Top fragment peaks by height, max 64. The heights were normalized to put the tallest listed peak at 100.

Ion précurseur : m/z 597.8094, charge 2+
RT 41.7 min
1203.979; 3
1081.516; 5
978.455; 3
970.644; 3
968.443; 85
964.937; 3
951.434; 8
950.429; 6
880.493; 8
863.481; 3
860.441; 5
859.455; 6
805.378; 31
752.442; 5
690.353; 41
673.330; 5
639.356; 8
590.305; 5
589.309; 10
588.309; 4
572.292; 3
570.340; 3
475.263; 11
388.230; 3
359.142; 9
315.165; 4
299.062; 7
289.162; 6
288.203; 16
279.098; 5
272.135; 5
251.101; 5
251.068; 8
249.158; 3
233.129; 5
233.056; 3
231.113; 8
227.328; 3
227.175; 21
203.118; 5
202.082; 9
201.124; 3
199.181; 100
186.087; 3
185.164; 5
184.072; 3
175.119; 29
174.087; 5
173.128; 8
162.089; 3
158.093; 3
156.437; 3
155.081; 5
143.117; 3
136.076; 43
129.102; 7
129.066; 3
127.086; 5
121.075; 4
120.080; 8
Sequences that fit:
  LIYDTNSVNR [confident, 99%]
Mods: none; Calculated monoisotopic mass: 1193.6041 Da; Share of listed intensity explained: 66%; Bond coverage: 9 of 9; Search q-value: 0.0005; From protein: Exopolyphosphatase (fjo19, A0A918PPU0); Position in protein: 205-214; Species: Echinicola pacifica
Labelled peaks: a2 = 199.181; y8 = 968.443; immonium Y = 136.076; y6 = 690.353; y7 = 805.378; y1 = 175.119; b2 = 227.175; y4 = 475.263; y5 = 589.309; y8-H2O = 950.429; y2 = 289.162; internal YD-CO = 251.101; y2-NH3 = 272.135; y6-NH3 = 673.330; internal YD = 279.098; y9 = 1081.516; y3 = 388.230; y1-NH3 = 158.093
Looks chimeric with: NSIQIVHDIR, 2+, precursor 597.83. Ions: b2 = 202.082; y2 = 288.203; b3 = 315.165; y5 = 639.356; y6 = 752.442; y7 = 880.493

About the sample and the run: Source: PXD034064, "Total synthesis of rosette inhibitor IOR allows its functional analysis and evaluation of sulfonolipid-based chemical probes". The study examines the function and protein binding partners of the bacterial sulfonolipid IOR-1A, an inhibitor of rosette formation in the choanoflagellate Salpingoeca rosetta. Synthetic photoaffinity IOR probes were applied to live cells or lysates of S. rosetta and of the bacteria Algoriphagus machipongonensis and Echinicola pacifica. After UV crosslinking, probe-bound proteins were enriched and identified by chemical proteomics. The peptides come from proteins digested with trypsin.